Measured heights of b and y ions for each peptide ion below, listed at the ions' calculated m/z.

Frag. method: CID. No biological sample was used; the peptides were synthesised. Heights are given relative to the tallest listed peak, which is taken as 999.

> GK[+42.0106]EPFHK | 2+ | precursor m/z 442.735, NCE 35
147.113=90 y1
227.618=10 b4 2+
228.134=509 b2
284.172=100 y2
329.171=20 y5 2+
357.177=450 b3
369.682=20 b6 2+
414.224=100 y6 2+
431.240=290 y3
528.293=999 y4
601.298=60 b5
657.336=559 y5
738.357=310 b6

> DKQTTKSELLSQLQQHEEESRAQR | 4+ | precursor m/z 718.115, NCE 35
244.129=20 b2
303.178=10 y2
309.178=130 y5 2+
372.188=40 b3
374.215=30 y3
381.183=20 y9 3+
395.209=20 b7 2+
438.220=50 y7 2+
459.730=30 b8 2+
473.235=30 b4
502.741=60 y8 2+
504.250=60 y12 3+
516.272=30 b9 2+
530.316=20 y4
546.936=30 y13 3+
571.271=200 y9 2+
572.814=40 b10 2+
574.283=50 b5
575.947=100 y14 3+
576.976=110 b15 3+
613.642=70 y15 3+
616.330=40 b11 2+
617.348=60 y5
622.662=30 b16 3+
635.300=130 y10 2+
651.336=110 y16 3+
665.676=30 b17 3+
680.359=190 b12 2+
694.351=60 y17 3+
699.329=470 y11 2+
702.378=60 b6
736.901=50 b13 2+
746.390=20 y6
755.871=519 y12 2+
766.060=130 y19 3+
789.410=30 b7
799.742=140 y20 3+
800.931=60 b14 2+
819.901=290 y13 2+
832.749=30 b21 3+
833.425=470 y21 3+
856.428=50 b22 3+
863.417=999 y14 2+
864.960=380 b15 2+
875.433=30 y7
876.111=490 y22 3+
899.114=80 b23 3+
918.453=40 b8
919.959=350 y15 2+
933.489=40 b16 2+
976.501=110 y16 2+
998.011=20 b17 2+
1031.537=50 b9
1041.022=30 y17 2+
1062.532=20 b18 2+
1084.538=130 y18 2+
1127.053=100 b19 2+
1144.621=50 b10
1148.586=10 y19 2+
1231.653=10 b11

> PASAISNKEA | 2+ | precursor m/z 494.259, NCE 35
169.097=100 b2
219.098=20 y2
256.129=80 b3
327.166=150 b4
347.193=40 y3
385.214=20 b8 2+
440.250=490 b5
449.735=999 b9 2+
461.235=90 y4
527.282=40 b6
548.267=340 y5
641.325=20 b7
661.352=170 y6
732.389=80 y7
769.420=150 b8
819.421=350 y8
890.458=60 y9
898.463=30 b9

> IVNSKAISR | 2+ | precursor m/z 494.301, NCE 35
175.119=50 y1
213.160=170 b2
262.151=100 y2
287.687=30 y5 2+
327.203=90 b3
331.203=50 y6 2+
375.235=150 y3
388.225=999 y7 2+
414.235=80 b4
437.759=549 y8 2+
446.272=529 y4
542.330=50 b5
574.367=190 y5
613.367=40 b6
661.399=270 y6
726.451=40 b7
775.442=779 y7
813.483=30 b8
874.510=30 y8

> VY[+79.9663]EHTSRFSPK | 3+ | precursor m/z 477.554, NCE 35
147.113=30 y1
244.166=90 y2
305.107=20 b4 2+
317.687=20 y5 2+
331.198=30 y3
343.105=380 b2
355.631=20 b5 2+
361.203=80 y6 2+
411.727=220 y7 2+
544.778=999 y9 2+
550.732=40 b8 2+
594.248=180 b9 2+
609.207=110 b4
634.367=130 y5
642.774=140 b10 2+
666.293=939 y10 2+
710.255=20 b5
721.399=30 y6
822.447=30 y7
1088.548=10 y9